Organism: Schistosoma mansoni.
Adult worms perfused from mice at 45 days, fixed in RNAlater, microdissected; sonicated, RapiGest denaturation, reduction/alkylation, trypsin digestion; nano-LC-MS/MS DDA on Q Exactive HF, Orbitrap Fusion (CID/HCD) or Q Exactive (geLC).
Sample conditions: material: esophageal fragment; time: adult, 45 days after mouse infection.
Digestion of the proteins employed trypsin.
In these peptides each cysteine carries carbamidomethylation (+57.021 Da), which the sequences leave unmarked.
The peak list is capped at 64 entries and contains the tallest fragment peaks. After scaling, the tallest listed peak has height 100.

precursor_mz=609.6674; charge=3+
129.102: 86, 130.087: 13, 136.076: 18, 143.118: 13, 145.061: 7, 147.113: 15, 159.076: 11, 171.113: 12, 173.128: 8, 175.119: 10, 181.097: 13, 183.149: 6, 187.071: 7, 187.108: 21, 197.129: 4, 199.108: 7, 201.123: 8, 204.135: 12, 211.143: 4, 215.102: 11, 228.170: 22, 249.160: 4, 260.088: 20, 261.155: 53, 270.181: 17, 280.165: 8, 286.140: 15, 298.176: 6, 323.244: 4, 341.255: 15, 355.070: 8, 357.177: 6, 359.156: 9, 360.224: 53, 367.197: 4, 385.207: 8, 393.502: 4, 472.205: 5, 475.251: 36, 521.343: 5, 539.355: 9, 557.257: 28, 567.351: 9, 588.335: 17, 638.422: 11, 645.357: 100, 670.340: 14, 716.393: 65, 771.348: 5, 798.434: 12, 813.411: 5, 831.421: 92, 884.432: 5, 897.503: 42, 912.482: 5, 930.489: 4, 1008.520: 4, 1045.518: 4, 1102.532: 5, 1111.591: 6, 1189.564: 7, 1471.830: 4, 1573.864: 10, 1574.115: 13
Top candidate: VKLPTVSGDVDAGLDVGGK [99%]
Modified residues: none
Calculated monoisotopic mass: 1825.9785 Da
Precursor mass error: +1.0 ppm
Backbone bonds with an ion: 16 of 18
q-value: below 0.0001
From protein: Neuroblast differentiation-associated protein AHNAK (A0A913KUR9)
Neutral mass: 1825.980 Da
Order not fixed by the main ion series: V1-K2, P4-T5
Peak assignments:
129.102: 86 "y1-H2O", 130.087: 13 "y1-NH3", 136.076: 18 "?", 143.118: 13 "int GL-CO", 145.061: 7 "int SG", 147.113: 15 "y1", 159.076: 11 "int DA-CO", 171.113: 12 "int GL", 173.128: 8 "int TV-CO", 175.119: 10 "?", 181.097: 13 "int PT-H2O", 183.149: 6 "?", 187.071: 7 "int DA", 187.108: 21 "y2-NH3", 197.129: 4 "?", 199.108: 7 "int PT", 201.123: 8 "int TV", 204.135: 12 "y2", 211.143: 4 "b2-NH3", 215.102: 11 "int DV", 228.170: 22 "b2", 249.160: 4 "?", 260.088: 20 "int SGD", 261.155: 53 "y3", 270.181: 17 "b5²⁺", 280.165: 8 "int PTV-H2O", 286.140: 15 "int VDA", 298.176: 6 "int PTV", 323.244: 4 "b3-H2O", 341.255: 15 "b3", 355.070: 8 "?", 357.177: 6 "int DAGL", 359.156: 9 "int VSGD", 360.224: 53 "y4", 367.197: 4 "?", 385.207: 8 "int PTVS", 393.502: 4 "?", 472.205: 5 "?", 475.251: 36 "y5", 521.343: 5 "b5-H2O", 539.355: 9 "b5", 557.257: 28 "int PTVSGD", 567.351: 9 "?", 588.335: 17 "y6", 638.422: 11 "b6", 645.357: 100 "y7", 670.340: 14 "?", 716.393: 65 "y8", 771.348: 5 "?", 798.434: 12 "?", 813.411: 5 "y9-H2O", 831.421: 92 "y9", 884.432: 5 "?", 897.503: 42 "b9", 912.482: 5 "y10-H2O", 930.489: 4 "y10", 1008.520: 4 "?", 1045.518: 4 "y11", 1102.532: 5 "y12", 1111.591: 6 "b11", 1189.564: 7 "y13", 1471.830: 4 "?", 1573.864: 10 "?", 1574.115: 13 "?"